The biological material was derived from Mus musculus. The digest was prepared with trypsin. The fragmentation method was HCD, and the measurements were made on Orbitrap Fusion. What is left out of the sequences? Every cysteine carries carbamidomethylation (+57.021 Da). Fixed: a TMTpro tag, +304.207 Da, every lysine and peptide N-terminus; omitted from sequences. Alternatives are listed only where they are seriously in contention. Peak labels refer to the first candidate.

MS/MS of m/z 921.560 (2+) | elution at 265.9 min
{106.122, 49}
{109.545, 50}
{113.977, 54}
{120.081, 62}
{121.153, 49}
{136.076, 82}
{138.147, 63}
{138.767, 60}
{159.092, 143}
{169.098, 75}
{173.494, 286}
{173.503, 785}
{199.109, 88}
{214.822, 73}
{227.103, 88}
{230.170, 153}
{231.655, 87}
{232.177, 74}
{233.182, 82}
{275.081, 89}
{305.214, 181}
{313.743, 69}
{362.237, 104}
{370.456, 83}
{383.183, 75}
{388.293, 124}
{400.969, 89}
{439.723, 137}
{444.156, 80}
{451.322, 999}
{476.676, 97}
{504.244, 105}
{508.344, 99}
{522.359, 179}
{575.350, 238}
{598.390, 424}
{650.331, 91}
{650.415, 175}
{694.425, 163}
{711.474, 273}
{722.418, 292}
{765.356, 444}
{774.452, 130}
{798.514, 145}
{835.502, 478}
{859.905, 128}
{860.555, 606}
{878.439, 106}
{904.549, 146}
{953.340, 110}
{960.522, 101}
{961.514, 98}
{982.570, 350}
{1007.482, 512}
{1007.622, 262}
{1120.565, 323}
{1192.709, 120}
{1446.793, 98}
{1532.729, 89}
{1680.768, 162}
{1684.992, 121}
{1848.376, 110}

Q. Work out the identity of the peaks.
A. 451.322 [y1 +K] | 522.359 [y2 +A] | 650.415 [y3 +Q] | 860.555 [y5 +PI] | 1007.622 [y6 +F] | 362.237 [b1 +G] | 575.350 [b3 +VN] | 722.418 [b4 +F] | 835.502 [b5 +L] | 982.570 [b6 +F] | 1192.709 [b8 +PI] | 694.425 [a4] | 120.081 [Imm-F] | 305.214 [whole tag]

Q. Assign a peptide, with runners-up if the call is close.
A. GVNFLFPIQAK - 99%

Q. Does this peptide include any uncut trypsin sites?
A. No missed sites.

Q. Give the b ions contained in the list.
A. b1, b3, b4, b5, b6 and b8.